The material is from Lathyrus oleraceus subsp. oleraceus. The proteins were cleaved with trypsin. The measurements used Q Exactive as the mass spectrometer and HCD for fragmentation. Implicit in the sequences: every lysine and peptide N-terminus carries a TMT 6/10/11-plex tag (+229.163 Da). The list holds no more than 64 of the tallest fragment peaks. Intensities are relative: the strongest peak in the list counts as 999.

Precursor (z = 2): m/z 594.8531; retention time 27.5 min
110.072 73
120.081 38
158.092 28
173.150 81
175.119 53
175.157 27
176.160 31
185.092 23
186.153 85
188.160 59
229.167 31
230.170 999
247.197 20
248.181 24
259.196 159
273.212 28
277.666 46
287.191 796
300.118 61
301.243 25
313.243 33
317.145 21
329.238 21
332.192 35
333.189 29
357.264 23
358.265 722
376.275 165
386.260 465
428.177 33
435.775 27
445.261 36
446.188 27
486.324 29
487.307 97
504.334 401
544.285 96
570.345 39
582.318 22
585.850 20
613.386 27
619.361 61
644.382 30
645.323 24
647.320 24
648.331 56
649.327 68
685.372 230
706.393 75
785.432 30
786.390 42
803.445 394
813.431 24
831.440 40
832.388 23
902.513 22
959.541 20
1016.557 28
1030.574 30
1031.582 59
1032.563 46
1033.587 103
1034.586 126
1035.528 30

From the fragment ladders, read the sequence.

Since the precursor at m/z 594.8531 has charge 2+, its neutral mass is 1187.692 Da.

From the C-terminus, the y series, with water plus one proton (19.018) as its origin:
y1 376.275: +357.257 = K(+229.16)
y2 504.334: +128.059 = Q
y3 619.361: +115.027 = D
y4 706.393: +87.032 = S
y5 803.445: +97.052 = P
y6 902.513: +99.068 = V
Remainder from the last y ion to MH+: 286.19 = G with the terminal +229.16

We read the b series from the N-terminus, starting from a proton (1.007):
b1 287.191: +286.184 = G with the terminal +229.16
b2 386.260: +99.069 = V
b4 570.345: +184.085 = a gap (could be P + S, in either order)
b5 685.372: +115.027 = D
b6 813.431: +128.059 = Q
Interval from the last b ion to the full peptide (MH+ less H2O): 357.26 = K(+229.16)

The peptide assignment is GVPSDQK, for which the calculated mass is 1187.692 Da.

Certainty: firm
Ion assignments:
* 376.28 = y_1
* 504.33 = y_2
* 619.36 = y_3
* 706.39 = y_4
* 803.45 = y_5
* 902.51 = y_6
* 287.19 = b_1
* 386.26 = b_2
* 570.35 = b_4
* 685.37 = b_5
* 813.43 = b_6
* 486.32 = y_2-H2O
* 487.31 = y_2-NH3
* 785.43 = y_5-H2O
* 259.20 = a_1
* 358.27 = a_2
* 585.85 = parent-H2O(2+)
* 185.09 = int(PS)
* 300.12 = int(PSD)
* 428.18 = int(PSDQ)
* 230.17 = tag ion